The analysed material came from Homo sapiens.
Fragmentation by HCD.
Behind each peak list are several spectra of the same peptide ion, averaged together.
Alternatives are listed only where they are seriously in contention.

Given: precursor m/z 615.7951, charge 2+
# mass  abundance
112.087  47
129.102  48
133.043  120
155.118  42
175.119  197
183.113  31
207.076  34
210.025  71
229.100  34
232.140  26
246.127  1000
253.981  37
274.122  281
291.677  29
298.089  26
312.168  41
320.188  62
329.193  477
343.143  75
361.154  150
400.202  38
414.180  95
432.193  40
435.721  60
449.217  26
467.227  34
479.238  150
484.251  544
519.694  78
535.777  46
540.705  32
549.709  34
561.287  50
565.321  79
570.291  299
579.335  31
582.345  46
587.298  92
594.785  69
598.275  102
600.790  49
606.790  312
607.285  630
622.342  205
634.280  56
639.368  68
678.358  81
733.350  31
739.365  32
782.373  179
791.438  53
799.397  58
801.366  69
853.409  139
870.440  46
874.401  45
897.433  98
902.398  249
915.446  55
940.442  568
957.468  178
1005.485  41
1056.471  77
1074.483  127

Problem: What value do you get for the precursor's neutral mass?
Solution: From (m/z − 1.00728) × 2 we get 1229.576 Da.

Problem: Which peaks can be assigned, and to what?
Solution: y(1) +R 175.119; y(2) +G 232.140; y(3) +P 329.193; y(5) +PR 582.345; y(5)²⁺ 291.677; y(6) +G 639.368; y(6)²⁺ 320.188; y(7) +C[Carbamidomethyl] 799.397; y(7)²⁺ 400.202; y(8) +A 870.440; y(8)²⁺ 435.721; y(9) +S 957.468; y(9)²⁺ 479.238; y(10)²⁺ +I 535.777; b(2) +C[Carbamidomethyl]I 274.122; b(3) +S 361.154; b(4) +A 432.193; b(8) 902.398; b(10) +PG 1056.471; y(3)-NH3 312.168; y(5)-NH3 565.321; y(6)-NH3 622.342; y(7)-NH3 782.373; y(8)-NH3 853.409; y(9)-NH3 940.442; b(3)-H2O 343.143; b(4)-H2O 414.180; a(1) 133.043; a(2) 246.127; a(8) 874.401; precursor-H2O²⁺ 606.790; precursor-NH3²⁺ 607.285; immonium R-NH3 112.087

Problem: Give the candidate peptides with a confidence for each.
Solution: C[Carbamidomethyl]ISAC[Carbamidomethyl]GPRPGR 0.99

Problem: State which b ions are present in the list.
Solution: b2, b3, b4, b8 and b10.